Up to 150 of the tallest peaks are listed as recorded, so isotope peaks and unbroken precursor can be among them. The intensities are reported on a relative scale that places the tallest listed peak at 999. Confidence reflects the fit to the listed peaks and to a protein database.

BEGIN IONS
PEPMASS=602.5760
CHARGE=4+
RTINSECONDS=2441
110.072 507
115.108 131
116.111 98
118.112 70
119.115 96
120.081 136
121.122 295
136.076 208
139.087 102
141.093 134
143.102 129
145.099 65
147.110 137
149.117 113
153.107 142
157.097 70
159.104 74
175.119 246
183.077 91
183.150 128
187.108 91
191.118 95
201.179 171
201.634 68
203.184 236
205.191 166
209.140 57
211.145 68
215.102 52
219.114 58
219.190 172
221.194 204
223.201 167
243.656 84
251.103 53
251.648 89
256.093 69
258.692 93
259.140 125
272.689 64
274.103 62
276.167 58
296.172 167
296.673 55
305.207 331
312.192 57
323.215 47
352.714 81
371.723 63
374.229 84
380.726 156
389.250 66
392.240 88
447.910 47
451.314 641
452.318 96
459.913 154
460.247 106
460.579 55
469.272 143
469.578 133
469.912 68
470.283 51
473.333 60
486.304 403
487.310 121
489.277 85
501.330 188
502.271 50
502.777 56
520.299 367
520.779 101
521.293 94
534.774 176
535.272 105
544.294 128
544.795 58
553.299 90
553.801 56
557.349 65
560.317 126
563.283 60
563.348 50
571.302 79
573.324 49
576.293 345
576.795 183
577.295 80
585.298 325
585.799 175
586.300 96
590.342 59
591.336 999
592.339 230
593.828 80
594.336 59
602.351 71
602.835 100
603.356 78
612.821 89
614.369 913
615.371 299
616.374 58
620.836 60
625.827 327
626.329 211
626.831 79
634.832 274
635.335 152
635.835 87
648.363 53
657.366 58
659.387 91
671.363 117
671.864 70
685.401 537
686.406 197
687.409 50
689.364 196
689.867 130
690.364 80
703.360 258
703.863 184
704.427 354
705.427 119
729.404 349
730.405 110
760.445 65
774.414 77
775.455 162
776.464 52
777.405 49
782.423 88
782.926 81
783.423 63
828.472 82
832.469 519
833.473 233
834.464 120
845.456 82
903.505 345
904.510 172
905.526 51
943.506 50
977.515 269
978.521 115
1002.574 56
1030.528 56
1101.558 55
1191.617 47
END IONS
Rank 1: [+304.2054]-PVM[+15.9949]EGPHTVHVAFAGAPITR, probability 0.90
Modifications: an iTRAQ 8-plex tag on the N-terminus and oxidation on M3; Calculated mass: 2406.2785 Da; Error: -1.5 ppm; Backbone bonds with an ion: 16 of 19; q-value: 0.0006; Stretches of unproven order: P1-V2, G5-H7
Marked peaks: y6 614.37, y7 685.40, y8 832.47, imm(H) 110.07, y4 486.30, b8-H2O 2+ 576.29, y9 903.51, b9-H2O 2+ 625.83, b8 2+ 585.30, y6 isotope 615.37, tag reporter 121.12, b9 2+ 634.83, b10 2+ 703.36, y1 175.12, y8 isotope 833.47, b9-H2O 2+ isotope 626.33, y7 isotope 686.41, b2 501.33, b10 2+ isotope 703.86, b8-H2O 2+ isotope 576.80, b7 2+ 534.77, b8 2+ isotope 585.80, y9 isotope 904.51, b9 2+ isotope 635.34, y4-NH3 469.27, tag reporter 115.11, y16 3+ 544.29, y2-NH3 259.14, y4 isotope 487.31, int. PHTVHV 671.36, b7 2+ isotope 535.27, tag reporter 116.11, tag reporter 119.12, b8 2+ 2nd isotope 586.30, b9 2+ 2nd isotope 635.84, y4 2+ 243.66, b8-H2O 2+ 2nd isotope 577.30, b9-H2O 2+ 2nd isotope 626.83, tag reporter 118.11, y3 389.25, y5 557.35, a2 473.33, y2 276.17, y6 2nd isotope 616.37, int. PIT 312.19, y10 1002.57, b3 648.36, b11 3+ 502.27, y7 2nd isotope 687.41, b4 777.41

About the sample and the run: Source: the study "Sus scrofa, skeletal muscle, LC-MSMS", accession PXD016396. Organism: Sus scrofa domesticus. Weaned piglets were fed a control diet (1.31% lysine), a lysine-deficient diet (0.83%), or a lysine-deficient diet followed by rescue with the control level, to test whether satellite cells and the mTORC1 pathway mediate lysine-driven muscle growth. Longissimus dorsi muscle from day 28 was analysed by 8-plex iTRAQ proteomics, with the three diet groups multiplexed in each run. Sample conditions: run type: fraction series; strain: Duroc x Landrace x Large White crossbred; material: longissimus dorsi skeletal muscle; multiplexed diets: control (1.31% lysine), lysine deficiency (0.83% lysine), lysine rescue, pooled reference; fraction: 8. The digesting enzyme was trypsin. Instrument: Orbitrap Fusion, HCD.